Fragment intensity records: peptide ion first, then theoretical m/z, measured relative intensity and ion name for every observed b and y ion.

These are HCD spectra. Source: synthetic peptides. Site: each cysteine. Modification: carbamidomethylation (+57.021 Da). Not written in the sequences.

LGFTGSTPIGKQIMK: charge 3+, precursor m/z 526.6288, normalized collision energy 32
147.1128 36 y1
171.1128 31 b2
278.1533 26 y2
318.1812 3 b3
391.2374 4 y3
419.2289 3 b4
457.7782 57 y8^2+
508.3021 17 y9^2+
519.2960 5 y4
551.8181 6 y10^2+
580.3288 69 y11^2+
630.8527 97 y12^2+
704.4124 60 y6
732.8976 94 y14^2+
817.4964 14 y7
914.5492 100 y8
1015.5969 15 y9
1102.6289 9 y10
1159.6504 10 y11

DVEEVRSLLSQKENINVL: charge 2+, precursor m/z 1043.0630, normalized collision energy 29
215.1026 8 b2
344.1452 8 b3
345.2133 4 y3
473.1878 12 b4
701.3828 8 y6
728.3574 15 b6
757.3965 31 b13^2+
806.9727 12 y14^2+
814.4179 65 b14^2+
815.3893 8 b7
829.4778 12 y7
870.9600 54 b15^2+
927.9814 54 b16^2+
928.4734 62 b8
936.0153 8 y16^2+
977.5156 81 b17^2+
985.5495 19 y17^2+
1041.5575 100 b9
1044.5684 15 y9
1128.5895 27 b10
1256.6481 38 b11
1384.7430 12 b12
1513.7856 4 b13

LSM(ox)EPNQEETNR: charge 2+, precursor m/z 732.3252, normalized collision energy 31
175.1190 2 y1
201.1234 2 b2
289.1619 3 y2
348.1588 6 b3
390.2096 7 y3
477.2014 7 b4
494.2281 18 y8^2+
519.2521 9 y4
558.7495 1 y9^2+
632.2672 3 y10^2+
648.2947 10 y5
675.7831 2 y11^2+
776.3533 5 y6
890.3962 8 y7
987.4490 100 y8
1116.4916 20 y9
1263.5270 3 y10
1350.5591 2 y11

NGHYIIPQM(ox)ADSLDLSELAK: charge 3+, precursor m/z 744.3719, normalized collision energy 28
147.1128 8 y1
218.1499 4 y2
309.1306 8 b3
331.2340 3 y3
460.2766 3 y4
462.2403 9 b8^2+
472.1939 13 b4
535.7581 13 b9^2+
547.3086 8 y5
585.2780 41 b5
660.3926 10 y6
698.3621 100 b6
767.3769 42 y14^2+
775.4196 18 y7
823.9189 8 y15^2+
886.4196 3 b16^2+
888.5037 12 y8
923.4734 14 b8
975.5357 21 y9
1090.5626 28 y10
1161.5997 24 y11
1308.6351 8 y12

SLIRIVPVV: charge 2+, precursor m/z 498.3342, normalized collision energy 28
118.0863 23 y1
201.1234 3 b2
217.1547 2 y2
292.2000 3 b5^2+
314.2074 27 y3
341.7342 21 y6^2+
390.2605 51 b7^2+
439.7947 2 b8^2+
470.3085 3 b4
583.3926 10 b5
682.4610 100 y6
779.5138 1 b7
795.5451 6 y7
878.5822 55 b8

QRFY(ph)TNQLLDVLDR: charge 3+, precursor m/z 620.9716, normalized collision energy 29
175.1190 13 y1
285.1670 1 b2
290.1459 5 y2
338.1362 1 b4^2+
365.7083 3 y6^2+
388.6600 1 b5^2+
403.2299 15 y3
445.6815 14 b6^2+
502.2984 29 y4
509.7108 27 b7^2+
566.2528 4 b8^2+
617.3253 73 y5
675.2650 4 b4
730.4094 100 y6
776.3127 4 b5
843.4935 30 y7
890.3557 5 b6
971.5520 2 y8
1018.4142 10 b7
1131.4983 2 b8

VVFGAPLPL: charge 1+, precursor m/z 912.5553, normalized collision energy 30
199.1441 5 b2
229.1547 100 y2
342.2387 2 y3
403.2340 5 b4
439.2915 17 y4
474.2711 12 b5
510.3286 2 y5
571.3239 8 b6
684.4079 5 b7

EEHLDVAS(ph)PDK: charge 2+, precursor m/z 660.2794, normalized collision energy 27
147.1128 22 y1
259.0925 8 b2
262.1397 10 y2
359.1925 57 y3
396.1514 58 b3
509.2354 24 b4
526.1909 8 y4
531.2368 100 y9^2+
595.7581 14 y10^2+
597.2280 9 y5
624.2624 22 b5
696.2964 17 y6
723.3308 19 b6
794.3679 11 b7
811.3234 53 y7
924.4074 46 y8
1061.4663 10 y9
1173.4459 5 b10